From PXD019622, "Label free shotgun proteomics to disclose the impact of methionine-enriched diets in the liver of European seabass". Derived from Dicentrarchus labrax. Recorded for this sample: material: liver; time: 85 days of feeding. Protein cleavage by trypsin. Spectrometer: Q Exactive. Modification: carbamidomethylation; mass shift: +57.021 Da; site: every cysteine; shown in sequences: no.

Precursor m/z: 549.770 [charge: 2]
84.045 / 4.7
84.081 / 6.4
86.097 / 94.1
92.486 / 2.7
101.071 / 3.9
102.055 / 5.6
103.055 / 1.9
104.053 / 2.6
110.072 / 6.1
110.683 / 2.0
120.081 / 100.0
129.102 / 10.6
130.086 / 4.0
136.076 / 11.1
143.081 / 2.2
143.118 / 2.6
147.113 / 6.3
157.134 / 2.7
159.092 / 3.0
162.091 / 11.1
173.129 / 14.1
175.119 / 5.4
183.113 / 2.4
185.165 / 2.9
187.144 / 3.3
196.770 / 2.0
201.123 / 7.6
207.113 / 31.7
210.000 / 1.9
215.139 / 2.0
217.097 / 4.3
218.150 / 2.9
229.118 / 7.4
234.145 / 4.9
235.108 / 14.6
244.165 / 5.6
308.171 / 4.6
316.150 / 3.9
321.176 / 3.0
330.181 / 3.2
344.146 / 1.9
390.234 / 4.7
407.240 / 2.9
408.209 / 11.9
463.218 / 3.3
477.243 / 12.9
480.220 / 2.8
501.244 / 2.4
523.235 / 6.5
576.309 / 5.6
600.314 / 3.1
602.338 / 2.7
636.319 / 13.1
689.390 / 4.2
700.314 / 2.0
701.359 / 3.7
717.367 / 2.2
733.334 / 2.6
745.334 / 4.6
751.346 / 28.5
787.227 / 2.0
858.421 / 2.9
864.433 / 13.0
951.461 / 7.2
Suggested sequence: FSIDLDSSSK
Confidence: 99%
Chemical formula: C47H75N11O19; Calculated mass: 1097.5241 Da; Intensity explained: 73%; Bond coverage: 9 of 9; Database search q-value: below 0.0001; Neutral mass: 1097.525 Da
Fragment ions:
  84.081 Imm-K-NH3
  86.097 Imm-L/I
  120.081 Imm-F
  129.102 y1-H2O+
  130.086 y1-NH3+
  147.113 y1+
  173.129 internal-SI-CO
  183.113 internal-SI-H2O
  201.123 internal-SI
  207.113 a2+
  217.097 b2-H2O+
  229.118 internal-ID
  234.145 y2+
  235.108 b2+
  316.150 internal-SID
  321.176 y3+
  330.181 b3-H2O+
  344.146 internal-DLD
  408.209 y4+
  463.218 b4+
  523.235 y5+
  636.319 y6+
  733.334 y7-H2O+
  751.346 y7+
  864.433 y8+
  951.461 y9+